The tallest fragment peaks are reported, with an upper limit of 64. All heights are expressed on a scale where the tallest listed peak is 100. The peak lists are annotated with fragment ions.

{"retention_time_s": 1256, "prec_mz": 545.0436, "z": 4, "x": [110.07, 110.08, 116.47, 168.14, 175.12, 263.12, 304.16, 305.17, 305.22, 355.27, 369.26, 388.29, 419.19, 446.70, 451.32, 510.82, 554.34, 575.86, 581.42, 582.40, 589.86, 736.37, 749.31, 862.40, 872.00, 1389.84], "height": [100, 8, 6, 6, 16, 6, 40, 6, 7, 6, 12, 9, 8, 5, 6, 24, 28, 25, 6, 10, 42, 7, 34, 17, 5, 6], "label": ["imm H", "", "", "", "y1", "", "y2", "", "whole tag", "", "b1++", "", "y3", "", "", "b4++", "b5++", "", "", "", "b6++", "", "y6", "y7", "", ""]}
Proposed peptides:
#1 (tmtpro)-K(tmtpro)PADSAHITNDDER, probability 99%
Modifications: a TMTpro tag on the N-terminus and a TMTpro tag on K1 | Elemental formula: C79[13C]14H151N23[15N]4O32 | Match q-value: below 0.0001 | Source protein: Structural maintenance of chromosomes flexible hinge domain-containing protein 1 (Smchd1, Q6P5D8) | Position in protein: 291-304 | Residues whose order the peaks leave open: P2-D4, T9-D11

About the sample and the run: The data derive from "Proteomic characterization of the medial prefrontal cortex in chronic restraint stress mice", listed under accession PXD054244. This sample is of Mus musculus origin. enzyme=trypsin. The peptides were measured on Orbitrap Fusion Lumos.